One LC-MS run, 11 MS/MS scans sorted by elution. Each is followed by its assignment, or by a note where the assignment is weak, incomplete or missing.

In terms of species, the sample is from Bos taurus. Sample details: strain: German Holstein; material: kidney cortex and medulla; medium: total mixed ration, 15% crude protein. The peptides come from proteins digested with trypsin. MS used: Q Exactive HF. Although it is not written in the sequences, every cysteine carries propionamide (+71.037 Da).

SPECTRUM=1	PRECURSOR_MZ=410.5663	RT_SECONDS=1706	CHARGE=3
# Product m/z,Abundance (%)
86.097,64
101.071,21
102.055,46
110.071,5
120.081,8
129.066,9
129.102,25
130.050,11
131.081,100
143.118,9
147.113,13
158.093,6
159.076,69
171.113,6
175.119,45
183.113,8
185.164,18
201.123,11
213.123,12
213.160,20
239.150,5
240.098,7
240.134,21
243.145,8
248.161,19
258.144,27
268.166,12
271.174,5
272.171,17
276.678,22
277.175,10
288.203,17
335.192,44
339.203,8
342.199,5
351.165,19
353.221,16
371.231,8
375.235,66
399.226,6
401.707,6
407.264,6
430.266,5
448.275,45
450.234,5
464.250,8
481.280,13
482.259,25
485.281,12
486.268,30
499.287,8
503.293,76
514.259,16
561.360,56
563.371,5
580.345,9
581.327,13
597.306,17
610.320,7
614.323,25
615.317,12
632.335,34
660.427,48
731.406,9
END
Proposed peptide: QKLEVEQSLR
Match confidence: 0.99
Molecular formula: C52H92N16O18
Intensity explained: 45%
Residues the ladder does not order: Q1-E4
Matched peaks:
mz,ion
503.293,y4
375.235,y3
86.097,immonium L/I
102.055,immonium E
175.119,y1
632.335,y5
486.268,y4-NH3
614.323,y5-H2O
482.259,b4-NH3
240.134,b2-NH3
101.071,a1
288.203,y2
353.221,b3-NH3
581.327,b5-NH3
481.280,b4-H2O
485.281,y4-H2O
201.123,int(SL)
731.406,y6
580.345,b5-H2O
183.113,int(SL-H2O)
243.145,y4-H2O++
499.287,b4
158.093,y1-NH3
342.199,int(LEV)
239.150,b2-H2O
271.174,y2-NH3
Likely co-fragmented peptide: TGVLLTSK (2+), giving y1 147.113, b2 159.076, b3 258.144, y3 335.192, b4 371.231, y4 448.275, y5 561.360, y6 660.427

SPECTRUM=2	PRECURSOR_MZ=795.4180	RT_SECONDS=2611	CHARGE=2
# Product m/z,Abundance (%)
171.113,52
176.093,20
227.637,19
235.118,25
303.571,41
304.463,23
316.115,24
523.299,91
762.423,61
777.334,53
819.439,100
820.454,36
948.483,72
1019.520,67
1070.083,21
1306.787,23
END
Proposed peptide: AVATDLAEGPAAPGPPR
Match confidence: 0.90
Molecular formula: C69H112N20O23
Intensity explained: 61%
Residues the ladder does not order: A1-V2, A3-L6, P10-A12, P13-R17
Matched peaks:
mz,ion
819.439,y9
523.299,y5
948.483,y10
1019.520,y11
762.423,y8
171.113,b2

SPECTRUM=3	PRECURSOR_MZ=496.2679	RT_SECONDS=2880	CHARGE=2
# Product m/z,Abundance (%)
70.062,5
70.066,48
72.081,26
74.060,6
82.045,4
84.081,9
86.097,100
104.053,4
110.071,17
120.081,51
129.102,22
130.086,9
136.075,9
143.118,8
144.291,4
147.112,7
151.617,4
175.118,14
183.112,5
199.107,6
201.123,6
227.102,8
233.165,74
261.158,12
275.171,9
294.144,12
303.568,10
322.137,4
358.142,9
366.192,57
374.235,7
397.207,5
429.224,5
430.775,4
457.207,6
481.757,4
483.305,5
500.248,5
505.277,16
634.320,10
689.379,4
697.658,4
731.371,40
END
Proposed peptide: FIPEMVAGK
Match confidence: 0.99
Molecular formula: C46H74N10O12S
Intensity explained: 79%
Residues the ladder does not order: F1-I2, A7-G8
Matched peaks:
mz,ion
86.097,immonium L/I
233.165,a2
366.192,y7++
120.081,immonium F
70.066,immonium P
731.371,y7
72.081,immonium V
129.102,y1-H2O
505.277,y5
261.158,b2
634.320,y6
358.142,int(PEM)
275.171,y3
130.086,y1-NH3
84.081,immonium K-NH3
227.102,int(PE)
147.112,y1
374.235,y4
199.107,int(PE-CO)
457.207,int(PEMV)
104.053,immonium M

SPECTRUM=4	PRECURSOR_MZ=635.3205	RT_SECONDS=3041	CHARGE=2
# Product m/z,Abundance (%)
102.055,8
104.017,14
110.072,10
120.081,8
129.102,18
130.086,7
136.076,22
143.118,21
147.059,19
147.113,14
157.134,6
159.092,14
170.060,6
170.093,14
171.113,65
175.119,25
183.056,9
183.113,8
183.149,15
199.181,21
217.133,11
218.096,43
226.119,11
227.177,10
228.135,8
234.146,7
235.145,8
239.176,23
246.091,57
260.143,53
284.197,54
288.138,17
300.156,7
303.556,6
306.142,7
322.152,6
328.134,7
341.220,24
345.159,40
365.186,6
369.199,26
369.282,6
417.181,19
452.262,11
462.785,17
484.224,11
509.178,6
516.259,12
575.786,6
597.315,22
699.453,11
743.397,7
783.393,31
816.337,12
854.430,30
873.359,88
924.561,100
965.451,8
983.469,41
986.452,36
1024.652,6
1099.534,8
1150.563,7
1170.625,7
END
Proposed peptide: VALLGGGYCMSK
Match confidence: 0.99
Molecular formula: C55H92N14O16S2
Intensity explained: 31%
Residues the ladder does not order: V1-A2, G6-C9
Matched peaks:
mz,ion
873.359,y8
171.113,b2
284.197,b3
986.452,y9
341.220,int(LLGG)
136.076,immonium Y
143.118,a2
129.102,y1-H2O
147.113,y1
816.337,y7
228.135,int(LGG)
1099.534,y10
130.086,y1-NH3
234.146,y2
365.186,y3

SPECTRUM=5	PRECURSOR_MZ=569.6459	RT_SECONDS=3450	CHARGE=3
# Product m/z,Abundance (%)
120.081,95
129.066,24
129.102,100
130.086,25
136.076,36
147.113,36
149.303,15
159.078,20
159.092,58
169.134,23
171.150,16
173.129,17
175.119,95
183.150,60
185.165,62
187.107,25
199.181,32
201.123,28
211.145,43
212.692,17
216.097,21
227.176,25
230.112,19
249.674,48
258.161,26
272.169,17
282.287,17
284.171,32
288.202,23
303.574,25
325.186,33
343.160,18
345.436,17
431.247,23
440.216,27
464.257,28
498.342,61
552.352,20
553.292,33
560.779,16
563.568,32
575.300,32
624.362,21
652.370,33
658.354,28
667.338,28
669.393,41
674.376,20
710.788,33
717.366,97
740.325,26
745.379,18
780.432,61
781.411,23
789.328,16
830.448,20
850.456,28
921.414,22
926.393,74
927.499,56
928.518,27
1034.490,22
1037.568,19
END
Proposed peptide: LPVQDVQPLSQAFHK
Match confidence: 0.99
Molecular formula: C78H123N21O22
Intensity explained: 41%
Residues the ladder does not order: L1-P2, V3-D5, S10-A12
Matched peaks:
mz,ion
129.102,y1-H2O
717.366,y6
120.081,immonium F
780.432,b7
183.150,a2
927.499,y8
211.145,b2
147.113,y1
652.370,b6
325.186,int(PVQ)
553.292,b5
284.171,y2
464.257,y8++
667.338,int(PVQDVQ)
440.216,int(PVQD)
130.086,y1-NH3
431.247,y3
830.448,y7
1037.568,y9-H2O
343.160,int(VQD)

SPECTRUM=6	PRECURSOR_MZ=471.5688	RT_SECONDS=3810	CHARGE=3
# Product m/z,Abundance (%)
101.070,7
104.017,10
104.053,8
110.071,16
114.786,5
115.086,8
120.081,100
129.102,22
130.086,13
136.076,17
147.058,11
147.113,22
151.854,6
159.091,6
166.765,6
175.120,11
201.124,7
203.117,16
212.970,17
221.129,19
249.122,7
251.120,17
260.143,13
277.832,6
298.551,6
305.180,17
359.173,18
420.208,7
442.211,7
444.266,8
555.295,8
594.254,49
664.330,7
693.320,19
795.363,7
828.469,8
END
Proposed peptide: CIALTFVCDGTK
Match confidence: 0.99
Molecular formula: C61H101N15O19S2
Intensity explained: 61%
Residues the ladder does not order: C1-A3, L4-F6, G10-T11
Matched peaks:
mz,ion
120.081,immonium F
594.254,y5
129.102,y1-H2O
147.113,y1
693.320,y6
221.129,int(TF-CO)
359.173,b3
305.180,y3
260.143,a2
130.086,y1-NH3
147.058,a1
555.295,b5-H2O
249.122,int(TF)
420.208,y4

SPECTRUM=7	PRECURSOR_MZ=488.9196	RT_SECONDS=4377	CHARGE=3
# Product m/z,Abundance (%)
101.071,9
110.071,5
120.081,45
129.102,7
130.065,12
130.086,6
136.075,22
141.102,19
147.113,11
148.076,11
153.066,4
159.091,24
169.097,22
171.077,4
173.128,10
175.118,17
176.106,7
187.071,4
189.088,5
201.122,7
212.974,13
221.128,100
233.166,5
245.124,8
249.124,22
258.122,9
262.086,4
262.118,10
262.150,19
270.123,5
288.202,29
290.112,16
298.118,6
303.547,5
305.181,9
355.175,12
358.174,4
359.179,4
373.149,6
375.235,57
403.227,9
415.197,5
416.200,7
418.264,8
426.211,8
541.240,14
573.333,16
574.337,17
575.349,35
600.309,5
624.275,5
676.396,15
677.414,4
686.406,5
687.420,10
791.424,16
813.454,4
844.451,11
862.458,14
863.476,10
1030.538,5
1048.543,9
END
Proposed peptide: TFPAWADTSILSR
Match confidence: 0.99
Molecular formula: C67H101N17O20
Intensity explained: 63%
Residues the ladder does not order: T1-F2, P3-A4, S9-I10
Matched peaks:
mz,ion
221.128,a2
375.235,y3
120.081,immonium F
575.349,y5
159.091,immonium W
249.124,b2
169.097,int(PA)
262.150,y2
141.102,int(PA-CO)
175.118,y1
791.424,y7
676.396,y6
862.458,y8
541.240,int(PAWAD)
355.175,int(PAW)
844.451,y8-H2O
173.128,int(SI-CO)
1048.543,y9
258.122,int(AW)
245.124,y2-NH3
426.211,int(PAWA)
201.122,int(SI)
373.149,int(WAD)
1030.538,y9-H2O
600.309,y11-NH3++
189.088,int(TS)
171.077,int(TS-H2O)
187.071,int(AD)

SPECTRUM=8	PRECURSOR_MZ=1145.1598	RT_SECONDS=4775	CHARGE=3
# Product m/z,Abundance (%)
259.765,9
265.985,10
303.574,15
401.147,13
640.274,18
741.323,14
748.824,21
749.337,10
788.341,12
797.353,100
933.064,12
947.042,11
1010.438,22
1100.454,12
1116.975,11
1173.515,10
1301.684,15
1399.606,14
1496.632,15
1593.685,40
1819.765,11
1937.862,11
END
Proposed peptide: CEYLM[+15.9949]ELMTPAACPEPPPEYPVEGDHDEL
Match confidence: 0.50
Runners-up: CEYLMELM[+15.9949]TPAACPEPPPEYPVEGDHDEL (0.40)
Matched peaks, assuming the first:
mz,ion
797.353,y14++
1593.685,y14
1010.438,y9
748.824,y13++
640.274,int(PAACPE)
1496.632,y13
1399.606,y12
401.147,int(CPE)
1100.454,b8
788.341,y14-H2O++
1116.975,y20++
1819.765,y16
1173.515,y10

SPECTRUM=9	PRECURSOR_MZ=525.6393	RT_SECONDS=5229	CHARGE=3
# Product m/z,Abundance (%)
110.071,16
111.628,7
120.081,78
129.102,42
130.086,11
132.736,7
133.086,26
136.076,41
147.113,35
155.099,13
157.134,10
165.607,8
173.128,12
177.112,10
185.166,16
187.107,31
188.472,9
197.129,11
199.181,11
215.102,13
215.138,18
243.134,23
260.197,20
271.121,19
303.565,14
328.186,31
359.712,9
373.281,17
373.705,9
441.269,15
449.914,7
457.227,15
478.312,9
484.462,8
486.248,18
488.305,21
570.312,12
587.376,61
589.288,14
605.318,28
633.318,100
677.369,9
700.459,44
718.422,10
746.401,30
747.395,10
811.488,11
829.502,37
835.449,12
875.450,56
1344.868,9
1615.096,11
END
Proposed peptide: MRPTFLEIVDLLK
Match confidence: 0.99
Molecular formula: C73H123N17O19S
Intensity explained: 68%
Residues the ladder does not order: M1-T4
Matched peaks:
mz,ion
633.318,b5
120.081,immonium F
587.376,y5
875.450,b7
700.459,y6
129.102,y1-H2O
829.502,y7
147.113,y1
328.186,int(IVD)
187.107,int(VD-CO)
746.401,b6
243.134,int(LE)
488.305,y4
260.197,y2
271.121,b2-NH3
215.138,int(LE-CO)
486.248,b4
373.281,y3
441.269,int(IVDL)
457.227,int(EIVD)
215.102,int(VD)
130.086,y1-NH3
811.488,y7-H2O
373.705,b6++

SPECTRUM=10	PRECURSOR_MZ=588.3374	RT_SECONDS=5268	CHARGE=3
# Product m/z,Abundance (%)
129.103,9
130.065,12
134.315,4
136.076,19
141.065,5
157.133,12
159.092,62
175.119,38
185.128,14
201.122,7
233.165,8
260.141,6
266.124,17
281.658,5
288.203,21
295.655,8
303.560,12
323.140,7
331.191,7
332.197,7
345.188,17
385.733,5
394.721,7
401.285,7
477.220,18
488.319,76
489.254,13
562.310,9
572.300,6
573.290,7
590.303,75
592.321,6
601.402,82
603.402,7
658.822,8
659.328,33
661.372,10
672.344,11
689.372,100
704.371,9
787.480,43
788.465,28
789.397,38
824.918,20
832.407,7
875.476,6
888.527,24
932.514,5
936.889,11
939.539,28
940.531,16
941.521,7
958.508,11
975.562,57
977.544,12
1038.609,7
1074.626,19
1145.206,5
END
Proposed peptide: HQGPGLVVSTWLSLLR
Match confidence: 0.99
Molecular formula: C81H131N23O21
Intensity explained: 65%
Residues the ladder does not order: H1-Q2, G3-G5
Matched peaks:
mz,ion
689.372,b7
601.402,y5
488.319,y4
590.303,b6
159.092,immonium W
975.562,y8
787.480,y6
175.119,y1
888.527,y7
288.203,y2
1074.626,y9
477.220,b5
345.188,b7++
266.124,b2
958.508,b10-H2O
672.344,b7-NH3
661.372,a7
562.310,a6
295.655,b6++
394.721,b8++
573.290,b11-NH3++
401.285,y3
201.122,int(LS)
875.476,b9
385.733,y6-NH3++

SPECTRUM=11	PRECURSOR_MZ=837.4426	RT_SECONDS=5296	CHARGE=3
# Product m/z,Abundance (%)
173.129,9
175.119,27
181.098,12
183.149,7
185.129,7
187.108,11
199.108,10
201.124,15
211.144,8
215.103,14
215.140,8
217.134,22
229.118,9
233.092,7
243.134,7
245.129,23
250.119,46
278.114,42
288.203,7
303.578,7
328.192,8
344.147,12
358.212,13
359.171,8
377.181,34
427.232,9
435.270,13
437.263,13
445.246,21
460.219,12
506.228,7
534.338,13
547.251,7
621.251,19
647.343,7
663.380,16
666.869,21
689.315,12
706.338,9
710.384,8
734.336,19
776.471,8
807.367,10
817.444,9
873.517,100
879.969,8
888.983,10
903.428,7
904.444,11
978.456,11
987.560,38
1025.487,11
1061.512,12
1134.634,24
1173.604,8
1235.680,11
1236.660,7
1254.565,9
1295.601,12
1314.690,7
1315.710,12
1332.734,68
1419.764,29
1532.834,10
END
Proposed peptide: NYVEDIPFLSPTFNPLEVFIR
Match confidence: 0.90
Molecular formula: C120H176N26O33
Intensity explained: 80%
Residues the ladder does not order: N1-Y2, P7-F8
Matched peaks:
mz,ion
873.517,y7
1332.734,y11
250.119,a2
278.114,b2
987.560,y8
377.181,b3
1419.764,y12
175.119,y1
1134.634,y9
245.129,int(PF)
217.134,int(PF-CO)
445.246,int(PFLS)
666.869,y11++
734.336,b6
621.251,b5
663.380,y5
201.124,int(LS)
437.263,y7++
358.212,int(IPF)
435.270,y3
534.338,y4
460.219,int(PTFN)
344.147,int(VED)
181.098,int(PT-H2O)
1315.710,y11-NH3
1235.680,y10
978.456,b8
199.108,int(PT)
888.983,y15++
1532.834,y13
229.118,int(VE)
173.129,int(LS-CO)
706.338,a6
710.384,y12++
776.471,y6
211.144,int(IP)
359.171,b3-H2O
215.140,int(LE-CO)
506.228,b4
183.149,int(IP-CO)
288.203,y2
243.134,int(LE)